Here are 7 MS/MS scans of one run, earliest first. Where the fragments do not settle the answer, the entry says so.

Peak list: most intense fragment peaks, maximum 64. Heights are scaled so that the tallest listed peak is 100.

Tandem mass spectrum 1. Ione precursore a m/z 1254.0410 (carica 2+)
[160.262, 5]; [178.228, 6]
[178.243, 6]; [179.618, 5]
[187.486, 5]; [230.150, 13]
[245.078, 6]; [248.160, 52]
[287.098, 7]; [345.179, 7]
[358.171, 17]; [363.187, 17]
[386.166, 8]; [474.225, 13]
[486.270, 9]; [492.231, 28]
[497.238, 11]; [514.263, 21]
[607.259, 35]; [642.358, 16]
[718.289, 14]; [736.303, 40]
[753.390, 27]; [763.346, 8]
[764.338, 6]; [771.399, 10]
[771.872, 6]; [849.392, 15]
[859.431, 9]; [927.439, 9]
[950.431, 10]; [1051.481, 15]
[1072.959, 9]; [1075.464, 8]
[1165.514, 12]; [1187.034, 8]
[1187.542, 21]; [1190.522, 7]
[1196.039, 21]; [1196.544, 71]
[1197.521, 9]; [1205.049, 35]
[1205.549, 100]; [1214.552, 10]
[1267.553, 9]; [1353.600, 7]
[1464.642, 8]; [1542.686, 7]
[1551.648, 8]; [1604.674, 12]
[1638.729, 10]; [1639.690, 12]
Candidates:
1. KNDGVKESS[Phospho]ESTNTTIEDEDTK - 75%
2. KNDGVKES[Phospho]SESTNTTIEDEDTK - 15%
Positional isomers that this scan does not fully resolve.
From protein: Calcium/calmodulin-dependent protein kinase type II subunit alpha (Camk2a, P11798)
Protein's organism: Mus musculus
Measured neutral mass: 2506.067 Da
Ion assignments for the first candidate: 248.160 y2, 363.187 y3, 492.231 y4, 607.259 y5, 736.303 y6, 849.392 y7, 950.431 y8, 1051.481 y9, 1165.514 y10, 1353.600 y12, 1075.464 y19++, 358.171 b3, 514.263 b5, 642.358 b6, 771.399 b7, 1072.959 b19++, 230.150 y2-H2O, 345.179 y3-H2O, 474.225 y4-H2O, 718.289 y6-H2O, 1464.642 y13-H2O, 1551.648 y14-H3PO4, 497.238 b5-NH3, 753.390 b7-H2O, 486.270 a5, 1205.049 prec-H3PO4++, 245.078 ED internal, 287.098 NDG internal, 386.166 NDGV internal

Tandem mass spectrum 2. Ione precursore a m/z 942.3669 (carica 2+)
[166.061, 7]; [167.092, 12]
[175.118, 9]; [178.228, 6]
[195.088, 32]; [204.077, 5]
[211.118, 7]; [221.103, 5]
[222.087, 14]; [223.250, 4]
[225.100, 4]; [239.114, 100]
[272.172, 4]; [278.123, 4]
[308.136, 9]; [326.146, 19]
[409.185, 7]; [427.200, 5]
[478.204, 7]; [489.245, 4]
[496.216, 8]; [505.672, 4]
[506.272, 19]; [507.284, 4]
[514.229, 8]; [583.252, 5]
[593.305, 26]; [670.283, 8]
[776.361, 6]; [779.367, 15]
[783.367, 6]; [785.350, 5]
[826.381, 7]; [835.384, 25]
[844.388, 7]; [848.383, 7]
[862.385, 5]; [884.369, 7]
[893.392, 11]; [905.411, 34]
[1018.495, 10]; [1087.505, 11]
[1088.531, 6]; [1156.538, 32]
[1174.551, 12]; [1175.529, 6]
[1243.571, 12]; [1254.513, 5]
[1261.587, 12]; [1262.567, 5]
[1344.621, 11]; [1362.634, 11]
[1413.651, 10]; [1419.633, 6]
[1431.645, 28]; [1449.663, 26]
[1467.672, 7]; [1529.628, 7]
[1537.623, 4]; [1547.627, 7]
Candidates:
1. THSTSS[Phospho]SIGS[Phospho]GESPFSR - 50%
2. THSTSSS[Phospho]IGS[Phospho]GESPFSR - 35%
3. THSTS[Phospho]SSIGS[Phospho]GESPFSR - 10%
Positional isomers that this scan does not fully resolve.
From protein: Protein NDRG3 (Ndrg3, Q9QYF9)
Protein's organism: Mus musculus
Measured neutral mass: 1882.719 Da
Ion assignments for the first candidate: 175.118 y1, 506.272 y4, 593.305 y5, 779.367 y7, 239.114 b2, 326.146 b3, 427.200 b4, 514.229 b5, 489.245 y4-NH3, 848.383 y8-H3PO4, 905.411 y9-H3PO4, 1018.495 y10-H3PO4, 1547.627 y15-H3PO4, 221.103 b2-H2O, 308.136 b3-H2O, 409.185 b4-H2O, 496.216 b5-H2O, 583.252 b6-H3PO4, 670.283 b7-H3PO4, 783.367 b8-H3PO4, 211.118 a2, 225.100 HS internal

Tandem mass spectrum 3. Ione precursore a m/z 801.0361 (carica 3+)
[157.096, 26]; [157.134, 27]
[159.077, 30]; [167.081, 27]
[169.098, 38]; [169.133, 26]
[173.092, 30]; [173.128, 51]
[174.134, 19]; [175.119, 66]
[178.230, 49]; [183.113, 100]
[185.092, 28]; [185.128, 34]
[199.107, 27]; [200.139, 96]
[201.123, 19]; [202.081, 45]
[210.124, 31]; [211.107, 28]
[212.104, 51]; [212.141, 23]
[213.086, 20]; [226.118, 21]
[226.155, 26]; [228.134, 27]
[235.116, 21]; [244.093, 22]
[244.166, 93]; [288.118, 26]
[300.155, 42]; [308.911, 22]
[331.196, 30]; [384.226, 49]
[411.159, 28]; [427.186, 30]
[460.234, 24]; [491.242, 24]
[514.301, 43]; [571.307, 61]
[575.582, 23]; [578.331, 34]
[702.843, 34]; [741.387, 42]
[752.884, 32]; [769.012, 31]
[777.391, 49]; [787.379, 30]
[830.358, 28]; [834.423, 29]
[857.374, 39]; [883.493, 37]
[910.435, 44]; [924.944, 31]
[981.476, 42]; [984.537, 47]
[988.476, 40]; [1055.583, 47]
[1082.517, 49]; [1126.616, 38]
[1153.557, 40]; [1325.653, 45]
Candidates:
1. QVDTEEAGM[Oxidation]VTAATASNVKAS[Phospho]PK - 95%
Elemental formula: C95H162N27O41PS
Theoretical neutral mass: 2400.0880 Da
Intensity explained: 38%
From protein: PC4 and SFRS1-interacting protein (Psip1, Q99JF8)
Protein's organism: Mus musculus
Measured neutral mass: 2400.086 Da
Ion assignments: 244.166 y2, 411.159 y3, 910.435 y8, 981.476 y9, 491.242 y9++, 1082.517 y10, 1153.557 y11, 1325.653 y13, 228.134 b2, 830.358 b8, 226.155 y2-H2O, 157.096 y3-H3PO4++, 384.226 y4-H3PO4, 883.493 y9-H3PO4, 984.537 y10-H3PO4, 1055.583 y11-H3PO4, 1126.616 y12-H3PO4, 210.124 b2-H2O, 211.107 b2-NH3, 427.186 b4-NH3, 200.139 a2

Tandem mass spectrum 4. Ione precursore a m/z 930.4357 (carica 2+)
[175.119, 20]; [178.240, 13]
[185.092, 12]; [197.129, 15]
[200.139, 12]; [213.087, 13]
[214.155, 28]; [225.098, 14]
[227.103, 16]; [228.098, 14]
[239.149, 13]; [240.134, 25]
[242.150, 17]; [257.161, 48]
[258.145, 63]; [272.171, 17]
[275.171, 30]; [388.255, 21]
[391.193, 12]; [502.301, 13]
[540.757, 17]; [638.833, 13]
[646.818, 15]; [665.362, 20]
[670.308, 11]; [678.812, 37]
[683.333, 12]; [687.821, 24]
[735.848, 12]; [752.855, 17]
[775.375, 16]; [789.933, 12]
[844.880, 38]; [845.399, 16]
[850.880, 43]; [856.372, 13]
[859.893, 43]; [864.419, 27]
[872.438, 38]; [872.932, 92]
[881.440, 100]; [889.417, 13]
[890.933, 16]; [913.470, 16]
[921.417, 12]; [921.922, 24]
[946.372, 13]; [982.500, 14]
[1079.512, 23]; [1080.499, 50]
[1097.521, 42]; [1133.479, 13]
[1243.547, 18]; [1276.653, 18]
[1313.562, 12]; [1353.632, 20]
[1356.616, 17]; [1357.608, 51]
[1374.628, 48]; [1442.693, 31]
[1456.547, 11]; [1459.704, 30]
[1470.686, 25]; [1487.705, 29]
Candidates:
1. QLEDGRTLS[Phospho]DYNIQK - 95%
Elemental formula: C75H123N22O31P
Theoretical neutral mass: 1858.8462 Da
Intensity explained: 43%
Measured neutral mass: 1858.857 Da
Ion assignments: 275.171 y2, 388.255 y3, 502.301 y4, 665.362 y5, 1374.628 y11, 687.821 y11++, 242.150 b2, 913.470 b8, 257.161 y2-H2O, 258.145 y2-NH3, 1276.653 y11-H3PO4, 1356.616 y11-H2O, 1357.608 y11-NH3, 638.833 y11-H3PO4++, 678.812 y11-H2O++, 982.500 b9-H3PO4, 1097.521 b10-H3PO4, 1487.705 b13-H3PO4, 214.155 a2, 881.440 prec-H3PO4++, 921.417 prec-H2O++, 921.922 prec-NH3++

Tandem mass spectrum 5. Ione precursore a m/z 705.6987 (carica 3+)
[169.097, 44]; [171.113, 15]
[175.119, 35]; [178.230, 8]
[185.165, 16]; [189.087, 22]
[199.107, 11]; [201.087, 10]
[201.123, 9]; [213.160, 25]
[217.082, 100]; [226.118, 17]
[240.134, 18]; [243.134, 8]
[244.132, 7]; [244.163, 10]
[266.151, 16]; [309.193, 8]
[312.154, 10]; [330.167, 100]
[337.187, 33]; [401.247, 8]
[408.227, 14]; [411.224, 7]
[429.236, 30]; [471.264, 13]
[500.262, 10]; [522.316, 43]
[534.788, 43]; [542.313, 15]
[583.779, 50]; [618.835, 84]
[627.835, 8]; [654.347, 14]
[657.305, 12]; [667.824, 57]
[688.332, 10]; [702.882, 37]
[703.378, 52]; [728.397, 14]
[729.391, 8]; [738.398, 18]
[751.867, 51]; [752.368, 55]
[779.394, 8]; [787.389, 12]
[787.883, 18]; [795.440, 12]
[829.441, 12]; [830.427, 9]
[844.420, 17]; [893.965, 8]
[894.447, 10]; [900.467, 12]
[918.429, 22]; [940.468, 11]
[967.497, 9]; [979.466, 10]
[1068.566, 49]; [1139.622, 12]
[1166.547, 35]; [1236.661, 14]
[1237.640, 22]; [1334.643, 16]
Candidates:
1. SELVLAPAPAPAATHS[Phospho]PLHR - 98%
Elemental formula: C91H148N27O29P
Theoretical neutral mass: 2114.0674 Da
Intensity explained: 79%
From protein: Sphingosine kinase 2 (Sphk2, Q9JIA7)
Protein's organism: Mus musculus
Measured neutral mass: 2114.074 Da
Ion assignments: 175.119 y1, 522.316 y4, 1166.547 y10, 583.779 y10++, 1334.643 y12, 667.824 y12++, 751.867 y14++, 787.389 y15++, 217.082 b2, 330.167 b3, 429.236 b4, 542.313 b5, 728.397 y6-H3PO4, 829.441 y7-H3PO4, 1068.566 y10-H3PO4, 534.788 y10-H3PO4++, 1139.622 y11-H3PO4, 1236.661 y12-H3PO4, 618.835 y12-H3PO4++, 654.347 y13-H3PO4++, 702.882 y14-H3PO4++, 738.398 y15-H3PO4++, 312.154 b3-H2O, 411.224 b4-H2O, 189.087 a2, 169.097 AP internal, 185.165 LV-CO internal, 213.160 LV internal, 226.118 AAT-H2O internal, 240.134 APA internal, 243.134 EL internal, 244.132 AAT internal, 266.151 PAP internal, 337.187 APAP internal, 408.227 PAPAA internal, 703.378 y14-H3PO4++ isotope, 752.368 y14++ isotope

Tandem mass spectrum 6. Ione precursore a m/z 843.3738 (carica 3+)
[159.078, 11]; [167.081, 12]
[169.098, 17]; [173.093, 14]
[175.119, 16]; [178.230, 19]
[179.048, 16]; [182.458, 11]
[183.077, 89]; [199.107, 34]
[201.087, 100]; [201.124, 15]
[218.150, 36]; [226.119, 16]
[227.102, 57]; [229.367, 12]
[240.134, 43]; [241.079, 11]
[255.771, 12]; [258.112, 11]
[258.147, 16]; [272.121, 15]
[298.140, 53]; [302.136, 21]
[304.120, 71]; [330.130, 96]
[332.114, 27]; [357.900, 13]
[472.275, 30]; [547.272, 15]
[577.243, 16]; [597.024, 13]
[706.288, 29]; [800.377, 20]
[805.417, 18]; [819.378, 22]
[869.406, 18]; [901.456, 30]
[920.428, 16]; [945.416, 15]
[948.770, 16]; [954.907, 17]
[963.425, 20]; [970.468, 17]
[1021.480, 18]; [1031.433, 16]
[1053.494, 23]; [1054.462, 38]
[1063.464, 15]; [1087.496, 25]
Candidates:
1. GSLPPAALESSDS[Phospho]TNTTIEDEDAK - 30%
2. GSLPPAALES[Phospho]SDSTNTTIEDEDAK - 15%
3. GSLPPAALESSDST[Phospho]NTTIEDEDAK - 15%
4. GSLPPAALESS[Phospho]DSTNTTIEDEDAK - 15%
5. something unlisted - 25%
Positional isomers that this scan does not fully resolve.
Measured neutral mass: 2527.100 Da
Ion assignments for the first candidate: 218.150 y2, 577.243 y5, 706.288 y6, 819.378 y7, 920.428 y8, 1021.480 y9, 258.147 b3, 201.124 y2-NH3, 240.134 b3-H2O

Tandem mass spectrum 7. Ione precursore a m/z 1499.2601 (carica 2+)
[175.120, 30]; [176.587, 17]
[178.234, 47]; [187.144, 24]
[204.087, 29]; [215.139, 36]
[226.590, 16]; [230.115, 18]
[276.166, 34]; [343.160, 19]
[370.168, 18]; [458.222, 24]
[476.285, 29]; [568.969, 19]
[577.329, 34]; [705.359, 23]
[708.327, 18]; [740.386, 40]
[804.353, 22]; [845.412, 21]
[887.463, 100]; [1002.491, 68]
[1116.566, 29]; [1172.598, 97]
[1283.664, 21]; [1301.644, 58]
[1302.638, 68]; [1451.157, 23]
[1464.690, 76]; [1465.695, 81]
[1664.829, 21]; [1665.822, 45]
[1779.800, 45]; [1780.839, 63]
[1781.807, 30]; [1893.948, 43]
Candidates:
1. TLSSSTKASIEIDSLYEGIDFYTSITR - 90%
Elemental formula: C132H209N31O48
Theoretical neutral mass: 2996.4866 Da
Intensity explained: 59%
From protein: Heat shock cognate 71 kDa protein (Hspa8, Q3TRH3)
Protein's organism: Mus musculus
Measured neutral mass: 2996.506 Da
Ion assignments: 175.120 y1, 276.166 y2, 476.285 y4, 577.329 y5, 740.386 y6, 887.463 y7, 1002.491 y8, 1172.598 y10, 1301.644 y11, 1464.690 y12, 1664.829 y14, 215.139 b2, 458.222 b5-H2O, 187.144 a2, 1302.638 y11 isotope, 1465.695 y12 isotope

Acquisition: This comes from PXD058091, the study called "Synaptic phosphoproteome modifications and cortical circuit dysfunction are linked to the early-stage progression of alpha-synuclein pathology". Species sampled: Mus musculus. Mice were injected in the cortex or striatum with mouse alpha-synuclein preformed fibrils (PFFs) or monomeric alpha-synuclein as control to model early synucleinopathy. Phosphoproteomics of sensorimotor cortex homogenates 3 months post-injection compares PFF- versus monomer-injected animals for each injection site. Cortex homogenized in ammonium bicarbonate with inhibitors, acetone precipitated, reduced/alkylated (iodoethanol), barocycler trypsin digestion, C18 desalting, PolyMAC phosphopeptide enrichment; nanoLC C18 160-min gradient, Orbitrap Fusion Lumos DDA HCD. Sample details: strain: C57; material: sensorimotor cortex homogenate; treatment: monomeric alpha-synuclein (control); time: 3 months post-injection; extract: phosphopeptide enrichment (PolyMAC). Proteolysis was carried out with trypsin. Fragmentation by HCD; spectra measured on Orbitrap Fusion Lumos.